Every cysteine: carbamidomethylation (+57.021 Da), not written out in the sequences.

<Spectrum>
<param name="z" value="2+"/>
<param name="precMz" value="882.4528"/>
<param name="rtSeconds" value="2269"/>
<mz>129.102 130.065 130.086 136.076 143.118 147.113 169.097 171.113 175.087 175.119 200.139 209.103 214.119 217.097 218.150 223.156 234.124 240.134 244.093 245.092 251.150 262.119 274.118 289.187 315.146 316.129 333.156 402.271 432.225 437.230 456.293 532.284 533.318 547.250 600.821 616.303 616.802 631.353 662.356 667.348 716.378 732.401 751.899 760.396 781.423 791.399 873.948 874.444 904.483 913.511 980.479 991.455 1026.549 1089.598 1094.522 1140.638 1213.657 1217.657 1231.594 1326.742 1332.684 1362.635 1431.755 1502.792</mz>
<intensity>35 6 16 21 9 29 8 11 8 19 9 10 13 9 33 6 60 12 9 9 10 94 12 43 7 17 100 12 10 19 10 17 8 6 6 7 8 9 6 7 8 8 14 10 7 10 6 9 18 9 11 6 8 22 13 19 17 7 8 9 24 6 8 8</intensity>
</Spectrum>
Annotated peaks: 147.113: y1 +K; 218.150: y2 +A; 289.187: y3 +A; 402.271: y4 +I; 662.356: y6 +EM; 791.399: y7 +E; 904.483: y8 +L; 1089.598: y10 +GK; 1217.657: y11 +Q; 1332.684: y12 +D; 1431.755: y13 +V; 716.378: y13^2+; 1502.792: y14 +A; 751.899: y14^2+; 262.119: b2 +NF; 333.156: b3 +A; 432.225: b4 +V; 547.250: b5 +D; 1231.594: b11; 616.303: b11^2+; 1362.635: b12 +M; 129.102: y1-H2O; 130.086: y1-NH3; 200.139: y2-H2O; 600.821: y11-NH3^2+; 245.092: b2-NH3; 315.146: b3-H2O; 316.129: b3-NH3; 234.124: a2; 873.948: precursor-NH3^2+; 143.118: internal-AV-CO; 171.113: internal-AV; 244.093: internal-DQ; 616.802: b11^2+ M+1; 874.444: precursor-NH3^2+ M+1
Ranked matches:
  NFAVDQGKLEEMIAAK (very high, 99%)
Monoisotopic mass: 1762.8924 Da
Precursor mass error: -0.7 ppm
Share of listed intensity explained: 68%
Bonds covered: 13 of 15
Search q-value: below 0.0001
Source protein: Transaldolase (tal, B6ERE2)
Position in protein: 300-315
Taxon: Aliivibrio salmonicida
Neutral mass: 1762.891 Da
Residues whose order the peaks leave open: N1-F2, G7-K8

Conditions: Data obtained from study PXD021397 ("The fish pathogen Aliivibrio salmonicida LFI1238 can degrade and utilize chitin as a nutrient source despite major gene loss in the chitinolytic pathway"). The sample analysed here came from Aliivibrio salmonicida LFI1238. Experimental condition: strain: LFI1238; medium: minimal medium with 1% beta-chitin as sole carbon source; time: mid-exponential phase. Digestion: trypsin. The measurements used Q Exactive as the mass spectrometer and HCD for fragmentation.